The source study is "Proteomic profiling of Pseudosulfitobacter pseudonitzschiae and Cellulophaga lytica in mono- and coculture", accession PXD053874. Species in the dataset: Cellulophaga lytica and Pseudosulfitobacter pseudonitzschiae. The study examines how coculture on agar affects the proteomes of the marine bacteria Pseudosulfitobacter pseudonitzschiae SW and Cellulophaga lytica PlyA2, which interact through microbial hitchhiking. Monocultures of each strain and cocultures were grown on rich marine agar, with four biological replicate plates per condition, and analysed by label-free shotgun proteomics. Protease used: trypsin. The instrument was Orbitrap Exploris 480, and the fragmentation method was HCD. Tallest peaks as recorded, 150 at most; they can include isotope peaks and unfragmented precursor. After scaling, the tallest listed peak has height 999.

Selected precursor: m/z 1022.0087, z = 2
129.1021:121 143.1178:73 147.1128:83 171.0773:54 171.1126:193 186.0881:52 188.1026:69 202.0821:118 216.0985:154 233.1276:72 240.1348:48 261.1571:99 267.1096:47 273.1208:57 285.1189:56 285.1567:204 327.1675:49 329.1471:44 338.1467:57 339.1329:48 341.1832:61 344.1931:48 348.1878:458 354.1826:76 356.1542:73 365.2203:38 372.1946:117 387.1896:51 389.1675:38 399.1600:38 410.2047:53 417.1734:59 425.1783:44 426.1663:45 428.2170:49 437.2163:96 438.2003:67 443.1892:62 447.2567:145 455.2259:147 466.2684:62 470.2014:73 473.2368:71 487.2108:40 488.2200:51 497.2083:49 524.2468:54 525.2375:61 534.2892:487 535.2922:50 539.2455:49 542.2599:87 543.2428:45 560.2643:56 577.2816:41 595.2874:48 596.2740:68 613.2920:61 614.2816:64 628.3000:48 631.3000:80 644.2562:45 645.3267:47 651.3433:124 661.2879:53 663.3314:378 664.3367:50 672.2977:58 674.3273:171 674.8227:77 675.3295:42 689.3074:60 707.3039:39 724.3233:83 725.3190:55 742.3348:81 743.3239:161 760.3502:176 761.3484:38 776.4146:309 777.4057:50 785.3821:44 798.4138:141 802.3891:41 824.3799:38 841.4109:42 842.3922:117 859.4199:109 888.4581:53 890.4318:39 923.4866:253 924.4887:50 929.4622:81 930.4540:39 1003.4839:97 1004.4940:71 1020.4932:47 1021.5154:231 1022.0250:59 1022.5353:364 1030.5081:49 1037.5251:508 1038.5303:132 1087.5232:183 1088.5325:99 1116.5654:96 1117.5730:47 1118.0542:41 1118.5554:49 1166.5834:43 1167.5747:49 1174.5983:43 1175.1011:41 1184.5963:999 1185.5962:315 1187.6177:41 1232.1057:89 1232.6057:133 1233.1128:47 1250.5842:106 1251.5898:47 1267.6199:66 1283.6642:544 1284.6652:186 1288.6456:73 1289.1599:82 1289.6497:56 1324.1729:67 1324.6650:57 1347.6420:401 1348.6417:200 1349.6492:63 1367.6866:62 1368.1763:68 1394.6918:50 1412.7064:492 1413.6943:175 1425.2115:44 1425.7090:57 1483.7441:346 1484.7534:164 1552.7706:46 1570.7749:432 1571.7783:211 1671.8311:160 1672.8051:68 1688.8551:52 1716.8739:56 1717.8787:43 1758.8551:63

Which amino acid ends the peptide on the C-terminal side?
Lysine, symbol K.

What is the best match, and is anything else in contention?
VANSTSAEVFNFLESVSNK
Certainty: confident

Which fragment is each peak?
y1 147.1128
y2 261.1571
y3 348.1878
y4 447.2567
y5 534.2892
y6 663.3314
y7 776.4146
y8 923.4866
y9 1037.5251
y10 1184.5963
y11 1283.6642
y12 1412.7064
y13 1483.7441
y14 1570.7749
y15 1671.8311
y16 1758.8551
b2 171.1126
b3 285.1567
b5 473.2368
b6 560.2643
b7 631.3000
b8 760.3502
b9 859.4199
y1-H2O 129.1021
y6-H2O 645.3267
y10-H2O 1166.5834
y10-NH3 1167.5747
y12-H2O 1394.6918
y14-H2O 1552.7706
b4-H2O 354.1826
b5-H2O 455.2259
b6-H2O 542.2599
b6-NH3 543.2428
b7-H2O 613.2920
b7-NH3 614.2816
b8-H2O 742.3348
b8-NH3 743.3239
b9-H2O 841.4109
b9-NH3 842.3922
b12-NH3 1250.5842
a2 143.1178
int. AN 186.0881
int. NS 202.0821
int. ANS 273.1208
int. SAEV 387.1896
int. TSAE 389.1675
y5 iso1 535.2922
y6 iso1 664.3367
b8 iso1 761.3484
y8 iso1 924.4887
y9 iso1 1038.5303
y10 iso1 1185.5962
b12-NH3 iso1 1251.5898
y11 iso1 1284.6652
y13 iso1 1484.7534
y14 iso1 1571.7783
Probable co-eluting peptide: NTNSAIDIFRVEENLPYGTMFGQTFAK (3+, m/z 1021.83): b2 216.0985, y3 365.2203, b4 417.1734, y4 466.2684, y6 651.3433, y7 798.4138, y8 929.4622, y9 1030.5081, y10 1087.5232, y12 1347.6420